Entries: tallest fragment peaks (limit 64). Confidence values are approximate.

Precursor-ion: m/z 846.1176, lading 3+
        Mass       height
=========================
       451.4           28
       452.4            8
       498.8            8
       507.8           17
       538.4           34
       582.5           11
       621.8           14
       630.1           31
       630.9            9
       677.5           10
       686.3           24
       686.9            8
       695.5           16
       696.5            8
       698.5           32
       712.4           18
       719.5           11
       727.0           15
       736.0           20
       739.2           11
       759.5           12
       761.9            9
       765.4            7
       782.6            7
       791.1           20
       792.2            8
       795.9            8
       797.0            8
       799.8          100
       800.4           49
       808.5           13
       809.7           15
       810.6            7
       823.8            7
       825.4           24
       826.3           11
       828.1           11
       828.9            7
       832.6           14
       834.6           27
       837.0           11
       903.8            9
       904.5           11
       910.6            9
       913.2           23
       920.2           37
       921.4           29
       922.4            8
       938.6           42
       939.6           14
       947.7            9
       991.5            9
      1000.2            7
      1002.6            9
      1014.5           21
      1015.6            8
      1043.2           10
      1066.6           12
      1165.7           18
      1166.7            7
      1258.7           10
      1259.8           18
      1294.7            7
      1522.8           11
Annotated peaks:
m/z 799.8: y11 2+
m/z 938.6: b8
m/z 920.2: b16 2+
m/z 538.4: y2
m/z 698.5: y3
m/z 451.4: y1
m/z 825.4: b7
m/z 686.3: y9 2+
m/z 913.2: y13 2+
m/z 1014.5: y6
m/z 791.1: y11-H2O 2+
m/z 736.0: y10 2+
m/z 1165.7: b10
m/z 712.4: b6
m/z 507.8: y6 2+
m/z 727.0: y10-H2O 2+
m/z 939.6: b8 isotope
m/z 808.5: b7-NH3
m/z 1066.6: b9
m/z 826.3: b7 isotope
m/z 1522.8: b13
m/z 677.5: y9-H2O 2+
m/z 761.9: b13 2+
m/z 1015.6: y6 isotope
m/z 452.4: y1 isotope
m/z 782.6: y4-NH3
m/z 1000.2: b17 2+
m/z 1294.7: b11
m/z 1166.7: b10 isotope
Candidate sequences:
1. LENQNLLIQVEEVSQTC(cam)SK(tmtpro) [0.99]
Modifications: carbamidomethylation on C17 and a TMTpro tag on K19 | Elemental formula: C101[13C]7H183N27[15N]2O38S | Theoretical neutral mass: 2535.3175 Da | Mass error: +5.3 ppm | Source protein: GRIP and coiled-coil domain-containing protein 2 (GCC2, Q8IWJ2) | Position in protein: 873-891 | Order taken from the database: L1-L6, E12-V13, S14-T16

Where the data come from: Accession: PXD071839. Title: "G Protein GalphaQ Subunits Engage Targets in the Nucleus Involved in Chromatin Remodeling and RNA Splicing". The origin of the sample is Homo sapiens. Recorded for this sample: strain: HEK293A; material: cells; extract: streptavidin pulldown of biotinylated proteins; multiplexed conditions: Galphaq(Q209L)-TurboID, Galphaq(wild type)-TurboID, TurboID-CaaX control. Digestion was done with trypsin. Measured on Orbitrap Fusion (CID). The fragment scans are low resolution (about ±0.5 m/z).